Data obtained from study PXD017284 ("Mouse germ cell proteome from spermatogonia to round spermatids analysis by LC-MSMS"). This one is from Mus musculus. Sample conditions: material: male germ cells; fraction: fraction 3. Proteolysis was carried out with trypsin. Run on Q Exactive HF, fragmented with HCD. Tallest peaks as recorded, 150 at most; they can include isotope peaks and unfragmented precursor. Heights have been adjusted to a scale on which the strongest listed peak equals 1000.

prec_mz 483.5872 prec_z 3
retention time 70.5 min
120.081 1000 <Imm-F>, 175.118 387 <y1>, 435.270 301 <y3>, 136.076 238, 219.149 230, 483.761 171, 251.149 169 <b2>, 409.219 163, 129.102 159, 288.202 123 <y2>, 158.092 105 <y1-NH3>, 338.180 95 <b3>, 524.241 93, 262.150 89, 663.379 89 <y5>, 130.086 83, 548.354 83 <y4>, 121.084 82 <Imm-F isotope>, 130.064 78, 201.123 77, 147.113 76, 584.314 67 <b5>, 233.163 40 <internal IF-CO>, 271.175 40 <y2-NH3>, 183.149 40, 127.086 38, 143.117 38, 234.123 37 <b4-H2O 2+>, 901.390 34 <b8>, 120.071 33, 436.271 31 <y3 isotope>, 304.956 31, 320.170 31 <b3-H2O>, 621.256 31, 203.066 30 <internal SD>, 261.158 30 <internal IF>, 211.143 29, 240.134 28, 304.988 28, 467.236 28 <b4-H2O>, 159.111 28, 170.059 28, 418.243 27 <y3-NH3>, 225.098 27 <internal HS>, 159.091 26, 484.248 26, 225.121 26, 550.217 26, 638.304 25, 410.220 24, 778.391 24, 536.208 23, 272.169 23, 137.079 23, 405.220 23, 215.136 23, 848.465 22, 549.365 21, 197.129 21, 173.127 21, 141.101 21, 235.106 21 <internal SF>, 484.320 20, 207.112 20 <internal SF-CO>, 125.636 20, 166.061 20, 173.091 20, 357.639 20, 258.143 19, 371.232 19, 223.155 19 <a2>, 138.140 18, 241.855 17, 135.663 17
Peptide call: LHSFVSDDIFLR
ID confidence: 99%
Elemental formula: C67H101N17O19
Calculated mass: 1447.7460 Da
Precursor mass error: -4.3 ppm
Source protein: Glycogen phosphorylase, liver form (Pygl, Q9ET01)
Species: Mus musculus
Neutral mass: 1447.740 Da
Order not shown by the fragments: L1-H2, F4-V5, S6-D7